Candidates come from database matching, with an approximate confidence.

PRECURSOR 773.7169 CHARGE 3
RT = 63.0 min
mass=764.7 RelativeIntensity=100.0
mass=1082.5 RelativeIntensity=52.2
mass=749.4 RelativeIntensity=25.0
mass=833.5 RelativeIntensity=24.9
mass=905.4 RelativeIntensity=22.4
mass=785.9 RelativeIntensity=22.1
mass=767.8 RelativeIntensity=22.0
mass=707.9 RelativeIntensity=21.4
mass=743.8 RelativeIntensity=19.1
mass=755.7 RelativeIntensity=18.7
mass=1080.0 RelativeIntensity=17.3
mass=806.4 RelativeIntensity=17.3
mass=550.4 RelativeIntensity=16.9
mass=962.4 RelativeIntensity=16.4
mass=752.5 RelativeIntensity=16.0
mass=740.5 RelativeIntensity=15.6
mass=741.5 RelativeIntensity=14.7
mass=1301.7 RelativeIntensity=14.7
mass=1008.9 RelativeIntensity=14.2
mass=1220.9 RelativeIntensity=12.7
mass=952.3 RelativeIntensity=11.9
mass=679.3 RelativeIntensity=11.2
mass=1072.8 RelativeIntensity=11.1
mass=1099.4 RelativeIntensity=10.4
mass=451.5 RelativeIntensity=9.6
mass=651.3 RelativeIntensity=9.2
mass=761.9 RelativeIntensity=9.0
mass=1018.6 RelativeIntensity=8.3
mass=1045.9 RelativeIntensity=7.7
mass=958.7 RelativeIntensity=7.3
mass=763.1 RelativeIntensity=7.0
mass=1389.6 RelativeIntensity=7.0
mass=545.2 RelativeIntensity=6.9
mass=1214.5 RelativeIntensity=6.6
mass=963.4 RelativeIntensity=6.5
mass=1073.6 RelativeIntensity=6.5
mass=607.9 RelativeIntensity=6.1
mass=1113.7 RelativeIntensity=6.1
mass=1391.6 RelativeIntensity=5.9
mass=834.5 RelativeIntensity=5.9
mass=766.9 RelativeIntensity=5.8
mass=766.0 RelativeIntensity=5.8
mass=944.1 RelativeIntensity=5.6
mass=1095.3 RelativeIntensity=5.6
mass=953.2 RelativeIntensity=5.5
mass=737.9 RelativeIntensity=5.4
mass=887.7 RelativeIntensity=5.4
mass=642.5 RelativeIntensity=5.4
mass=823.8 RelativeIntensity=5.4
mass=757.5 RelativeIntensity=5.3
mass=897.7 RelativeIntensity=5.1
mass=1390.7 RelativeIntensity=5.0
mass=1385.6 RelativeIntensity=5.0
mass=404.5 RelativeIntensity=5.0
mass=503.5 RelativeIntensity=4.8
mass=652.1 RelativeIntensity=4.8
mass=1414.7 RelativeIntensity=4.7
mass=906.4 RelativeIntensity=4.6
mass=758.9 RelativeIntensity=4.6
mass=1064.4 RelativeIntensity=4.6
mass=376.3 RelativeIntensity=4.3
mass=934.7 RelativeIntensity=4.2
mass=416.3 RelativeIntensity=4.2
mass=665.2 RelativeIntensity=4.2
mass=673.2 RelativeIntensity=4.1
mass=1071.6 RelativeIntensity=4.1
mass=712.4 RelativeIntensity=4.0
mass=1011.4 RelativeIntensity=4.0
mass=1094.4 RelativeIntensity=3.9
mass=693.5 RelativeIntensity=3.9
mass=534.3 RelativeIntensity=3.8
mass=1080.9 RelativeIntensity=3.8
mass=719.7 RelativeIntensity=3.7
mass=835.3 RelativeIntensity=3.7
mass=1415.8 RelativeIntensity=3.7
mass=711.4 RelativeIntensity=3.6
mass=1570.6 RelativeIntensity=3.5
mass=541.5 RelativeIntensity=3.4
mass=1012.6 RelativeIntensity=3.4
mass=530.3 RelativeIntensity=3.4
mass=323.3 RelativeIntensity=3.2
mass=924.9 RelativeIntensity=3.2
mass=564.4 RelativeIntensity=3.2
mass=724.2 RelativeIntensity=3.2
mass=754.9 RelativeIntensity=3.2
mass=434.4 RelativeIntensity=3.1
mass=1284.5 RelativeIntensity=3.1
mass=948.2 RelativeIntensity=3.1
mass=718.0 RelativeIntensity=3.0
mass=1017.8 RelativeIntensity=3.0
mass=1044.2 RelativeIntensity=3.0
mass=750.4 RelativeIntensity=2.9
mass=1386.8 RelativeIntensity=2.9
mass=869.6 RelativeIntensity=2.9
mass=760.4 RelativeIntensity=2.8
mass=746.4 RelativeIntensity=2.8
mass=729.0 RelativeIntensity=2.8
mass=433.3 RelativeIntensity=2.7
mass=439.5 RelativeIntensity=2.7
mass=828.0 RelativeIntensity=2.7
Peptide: [TMTpro]-VVMDGVISDHEC[Carbamidomethyl]QELQR 0.99
Modified residues: a TMTpro tag on the N-terminus and carbamidomethylation on C12
Precursor error: -1.3 ppm
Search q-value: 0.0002
Organism: Homo sapiens
Peak annotations:
ion	m/z
a1	376.3
y3	416.3
y4	545.2
y8++	550.4
y9++	607.9
y10++	651.3
b10++	679.3
y11++	707.9
b11++	743.8
b4	749.4
b4 iso1	750.4
y12++	757.5
p-H2O+++	767.8
y13++	785.9
b5	806.4
y6	833.5
y6 iso1	834.5
b6	905.4
b6 iso1	906.4
b14++	952.3
y7	962.4
y7 iso1	963.4
b15++	1008.9
b7	1018.6
b16++	1072.8
y8-NH3	1082.5
y8	1099.4
y9	1214.5
b9	1220.9
y10	1301.7
y11	1414.7
y11 iso1	1415.8
y13	1570.6

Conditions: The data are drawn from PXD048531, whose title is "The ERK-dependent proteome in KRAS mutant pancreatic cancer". The sample under study is from Homo sapiens. Sample details: material: cultured cells; health: pancreatic ductal adenocarcinoma (KRAS mutant); extract: total peptides (global proteome); multiplexed conditions: SCH772984 1 uM vs vehicle (DMSO), 1 h and 24 h; fraction: 8. Proteins were proteolysed with trypsin. MS instrument: Orbitrap Fusion Lumos | fragmentation: CID. Fragment tolerance: 0.5 m/z.